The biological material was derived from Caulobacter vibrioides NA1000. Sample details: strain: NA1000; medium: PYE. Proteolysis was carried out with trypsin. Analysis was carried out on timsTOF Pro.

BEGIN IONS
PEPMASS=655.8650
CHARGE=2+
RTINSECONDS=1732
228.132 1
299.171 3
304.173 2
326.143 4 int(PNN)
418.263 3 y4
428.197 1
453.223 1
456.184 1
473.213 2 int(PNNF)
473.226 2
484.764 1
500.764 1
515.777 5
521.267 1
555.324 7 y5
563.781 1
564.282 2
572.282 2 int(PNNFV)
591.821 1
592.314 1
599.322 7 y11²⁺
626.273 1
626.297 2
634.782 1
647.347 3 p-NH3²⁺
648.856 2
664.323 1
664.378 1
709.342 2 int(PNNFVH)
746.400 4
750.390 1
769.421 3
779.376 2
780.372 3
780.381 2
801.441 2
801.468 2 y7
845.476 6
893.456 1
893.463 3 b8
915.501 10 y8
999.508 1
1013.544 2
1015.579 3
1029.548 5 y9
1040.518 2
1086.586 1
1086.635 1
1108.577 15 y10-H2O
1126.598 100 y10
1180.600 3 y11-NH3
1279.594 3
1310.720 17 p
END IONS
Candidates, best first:
1. IAPNNFVHAISK (near certain, 99%)
Mods: none; Calculated mass: 1309.7143 Da; Error: +0.9 ppm; Bonds covered: 7 of 11; From protein: Cytochrome P450 CypX (CCNA_00995, A0A0H3C733); Position in protein: 427-438; Species: Caulobacter vibrioides; Termini: one end was not made by the enzyme